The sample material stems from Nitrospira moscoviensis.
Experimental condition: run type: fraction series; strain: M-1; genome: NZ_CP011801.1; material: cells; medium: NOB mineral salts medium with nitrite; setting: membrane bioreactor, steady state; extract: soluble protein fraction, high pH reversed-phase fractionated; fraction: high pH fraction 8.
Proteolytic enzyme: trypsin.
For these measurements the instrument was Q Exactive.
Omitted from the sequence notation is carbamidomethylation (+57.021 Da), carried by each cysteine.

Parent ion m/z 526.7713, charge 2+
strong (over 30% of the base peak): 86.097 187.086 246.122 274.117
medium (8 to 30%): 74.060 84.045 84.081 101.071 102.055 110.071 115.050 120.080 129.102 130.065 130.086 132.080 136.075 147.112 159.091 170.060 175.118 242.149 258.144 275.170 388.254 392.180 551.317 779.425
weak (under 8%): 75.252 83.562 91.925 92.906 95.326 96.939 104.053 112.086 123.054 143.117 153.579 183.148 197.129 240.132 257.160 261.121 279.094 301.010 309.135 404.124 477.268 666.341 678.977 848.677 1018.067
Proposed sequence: SWIDYIQK (prob. 0.99)
Molecular formula: C50H73N11O14
Mass error: -5.5 ppm
From protein: Putative quinol-cytochrome c reductase, cytochrome b subunit (NITMOv2_1280, A0A0K2G9T1)
Species: Nitrospira moscoviensis
Measured neutral mass: 1051.528 Da
Annotated peaks: 84.045 = immonium Q-NH3, 84.081 = immonium K-NH3, 86.097 = immonium L/I, 101.071 = immonium Q, 129.102 = y1-H2O, 130.086 = y1-NH3, 136.075 = immonium Y, 147.112 = y1, 159.091 = immonium W, 242.149 = internal-IQ, 246.122 = a2, 257.160 = y2-H2O, 258.144 = y2-NH3, 274.117 = b2, 275.170 = y2, 279.094 = internal-DY, 388.254 = y3, 392.180 = internal-IDY, 551.317 = y4, 666.341 = y5, 779.425 = y6